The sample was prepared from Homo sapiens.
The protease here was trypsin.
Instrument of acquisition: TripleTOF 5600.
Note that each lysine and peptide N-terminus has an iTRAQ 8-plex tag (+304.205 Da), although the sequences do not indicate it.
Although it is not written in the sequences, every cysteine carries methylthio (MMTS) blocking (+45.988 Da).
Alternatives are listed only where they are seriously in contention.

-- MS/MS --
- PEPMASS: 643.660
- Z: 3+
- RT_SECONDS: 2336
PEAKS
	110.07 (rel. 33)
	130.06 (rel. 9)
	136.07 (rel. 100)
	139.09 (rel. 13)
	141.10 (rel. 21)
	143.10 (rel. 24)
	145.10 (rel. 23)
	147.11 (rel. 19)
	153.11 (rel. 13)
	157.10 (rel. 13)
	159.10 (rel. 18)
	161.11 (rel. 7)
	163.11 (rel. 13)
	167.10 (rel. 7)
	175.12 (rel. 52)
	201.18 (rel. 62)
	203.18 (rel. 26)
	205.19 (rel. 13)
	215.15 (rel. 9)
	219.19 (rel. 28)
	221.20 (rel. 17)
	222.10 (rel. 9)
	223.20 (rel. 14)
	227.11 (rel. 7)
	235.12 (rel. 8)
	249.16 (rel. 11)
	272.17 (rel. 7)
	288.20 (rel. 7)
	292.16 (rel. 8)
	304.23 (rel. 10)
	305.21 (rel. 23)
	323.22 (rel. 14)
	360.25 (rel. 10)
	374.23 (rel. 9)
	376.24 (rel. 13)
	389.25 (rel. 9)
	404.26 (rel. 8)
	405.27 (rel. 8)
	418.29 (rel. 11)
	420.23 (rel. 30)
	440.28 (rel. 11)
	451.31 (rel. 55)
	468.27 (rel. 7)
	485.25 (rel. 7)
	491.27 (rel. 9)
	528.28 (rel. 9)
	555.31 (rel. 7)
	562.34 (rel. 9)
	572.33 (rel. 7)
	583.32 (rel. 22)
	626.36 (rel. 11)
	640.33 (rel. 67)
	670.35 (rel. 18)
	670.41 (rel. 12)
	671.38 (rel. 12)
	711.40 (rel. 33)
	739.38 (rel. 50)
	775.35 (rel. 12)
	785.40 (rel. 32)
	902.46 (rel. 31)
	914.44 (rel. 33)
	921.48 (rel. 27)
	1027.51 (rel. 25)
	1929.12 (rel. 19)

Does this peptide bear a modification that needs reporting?
None.

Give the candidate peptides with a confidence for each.
DYGVYLEDSGHTLR (99%)

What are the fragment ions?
{"175.12": "y1", "288.20": "y2", "389.25": "y3", "670.35": "y6", "785.40": "y7", "914.44": "y8", "1027.51": "y9", "420.23": "b1", "640.33": "b3", "739.38": "b4", "902.46": "b5", "555.31": "a2", "711.40": "a4", "110.07": "imm. H", "136.07": "imm. Y", "305.21": "intact tag"}